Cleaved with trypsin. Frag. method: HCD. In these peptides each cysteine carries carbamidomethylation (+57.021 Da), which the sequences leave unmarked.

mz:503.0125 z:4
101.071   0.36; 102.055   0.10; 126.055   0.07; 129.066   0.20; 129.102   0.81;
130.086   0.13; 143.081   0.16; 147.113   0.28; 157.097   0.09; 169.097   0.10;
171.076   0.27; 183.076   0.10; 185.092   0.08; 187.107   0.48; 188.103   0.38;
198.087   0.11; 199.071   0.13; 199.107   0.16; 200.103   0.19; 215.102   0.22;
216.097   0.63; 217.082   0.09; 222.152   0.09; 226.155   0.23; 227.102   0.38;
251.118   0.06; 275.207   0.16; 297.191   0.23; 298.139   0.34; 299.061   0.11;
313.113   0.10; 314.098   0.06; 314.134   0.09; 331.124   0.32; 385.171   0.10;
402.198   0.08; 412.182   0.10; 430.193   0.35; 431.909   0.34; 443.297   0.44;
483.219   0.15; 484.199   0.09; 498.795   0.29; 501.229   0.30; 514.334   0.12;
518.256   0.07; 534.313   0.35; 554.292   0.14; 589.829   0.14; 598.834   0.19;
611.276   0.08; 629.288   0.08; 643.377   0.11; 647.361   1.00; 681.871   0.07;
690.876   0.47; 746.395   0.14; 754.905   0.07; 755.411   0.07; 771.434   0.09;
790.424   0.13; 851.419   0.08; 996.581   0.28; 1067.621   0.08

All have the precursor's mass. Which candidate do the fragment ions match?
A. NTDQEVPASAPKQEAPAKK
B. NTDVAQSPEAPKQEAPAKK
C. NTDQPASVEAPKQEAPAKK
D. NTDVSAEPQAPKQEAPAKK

Candidate B, NTDVAQSPEAPKQEAPAKK. Counting the matched b and y ions gives 13 for A, 22 for B, 14 for C and 15 for D.

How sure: firm, 99%
Explained peaks: 101.071 [imm Q], 102.055 [imm E], 129.102 [y1-H2O], 130.086 [y1-NH3], 147.113 [y1], 157.097 [int(SP-CO)], 169.097 [int(AP)], 185.092 [int(SP)], 187.107 [int(DV-CO)], 188.103 [a2], 198.087 [b2-H2O], 199.071 [b2-NH3], 199.107 [int(PE-CO)], 200.103 [int(AQ)], 215.102 [int(DV)], 216.097 [b2], 217.082 [int(TD)], 222.152 [y4²⁺], 226.155 [int(PK)], 227.102 [int(PE)], 275.207 [y2], 297.191 [int(APK)], 298.139 [int(PEA)], 313.113 [b3-H2O], 314.098 [b3-NH3], 314.134 [int(SPE)], 331.124 [b3], 385.171 [int(SPEA)], 402.198 [a4], 412.182 [b4-H2O], 430.193 [b4], 431.909 [y12³⁺], 443.297 [y4], 483.219 [b5-H2O], 484.199 [b5-NH3], 498.795 [y9²⁺], 501.229 [b5], 514.334 [y5], 534.313 [y10²⁺], 554.292 [int(PKQEA)], 589.829 [y11-H2O²⁺], 598.834 [y11²⁺], 611.276 [b6-H2O], 629.288 [b6], 643.377 [y6], 647.361 [y12²⁺], 681.871 [y13-H2O²⁺], 690.876 [y13²⁺], 746.395 [y14-NH3²⁺], 754.905 [y14²⁺], 755.411 [y14²⁺ isotope], 771.434 [y7], 790.424 [y15²⁺], 996.581 [y9], 1067.621 [y10]